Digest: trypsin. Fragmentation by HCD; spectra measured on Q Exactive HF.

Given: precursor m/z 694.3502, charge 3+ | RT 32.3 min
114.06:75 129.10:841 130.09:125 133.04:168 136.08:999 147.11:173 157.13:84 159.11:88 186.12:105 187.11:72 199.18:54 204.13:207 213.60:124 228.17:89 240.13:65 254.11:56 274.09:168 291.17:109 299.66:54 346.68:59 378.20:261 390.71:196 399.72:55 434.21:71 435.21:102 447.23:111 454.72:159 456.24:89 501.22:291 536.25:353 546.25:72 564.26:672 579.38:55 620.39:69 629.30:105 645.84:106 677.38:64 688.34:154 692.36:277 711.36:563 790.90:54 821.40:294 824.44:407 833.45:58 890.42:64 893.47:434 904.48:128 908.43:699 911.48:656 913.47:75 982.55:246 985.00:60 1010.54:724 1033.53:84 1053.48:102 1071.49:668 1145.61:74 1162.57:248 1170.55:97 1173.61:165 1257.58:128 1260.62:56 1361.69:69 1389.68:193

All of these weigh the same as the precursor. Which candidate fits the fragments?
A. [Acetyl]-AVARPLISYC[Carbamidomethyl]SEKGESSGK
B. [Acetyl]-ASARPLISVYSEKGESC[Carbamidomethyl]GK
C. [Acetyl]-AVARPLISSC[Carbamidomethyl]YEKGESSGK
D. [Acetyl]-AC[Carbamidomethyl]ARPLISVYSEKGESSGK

Result: D, [Acetyl]-AC[Carbamidomethyl]ARPLISVYSEKGESSGK. The b and y ion matches total 14 for A, 3 for B, 11 for C and 27 for D.

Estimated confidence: very strong
Peak assignments: 114.06 = b1 | 129.10 = y1-H2O | 130.09 = y1-NH3 | 133.04 = imm C(cam) | 136.08 = imm Y | 147.11 = y1 | 186.12 = y2-H2O | 187.11 = y2-NH3 | 204.13 = y2 | 274.09 = b2 | 291.17 = y3 | 346.68 = y7 2+ | 378.20 = y4 | 447.23 = b8-H2O 2+ | 454.72 = y9 2+ | 456.24 = b8 2+ | 501.22 = b4 | 536.25 = y10 2+ | 546.25 = y6-H2O | 564.26 = y6 | 629.30 = y12 2+ | 688.34 = parent-H2O 3+ | 692.36 = y7 | 711.36 = b6 | 821.40 = y8 | 824.44 = b7 | 890.42 = y9-H2O | 893.47 = b8-H2O | 904.48 = y17 2+ | 908.43 = y9 | 911.48 = b8 | 982.55 = a9 | 1010.54 = b9 | 1053.48 = y10-H2O | 1071.49 = y10 | 1145.61 = a10 | 1170.55 = y11 | 1173.61 = b10 | 1257.58 = y12 | 1260.62 = b11 | 1361.69 = a12 | 1389.68 = b12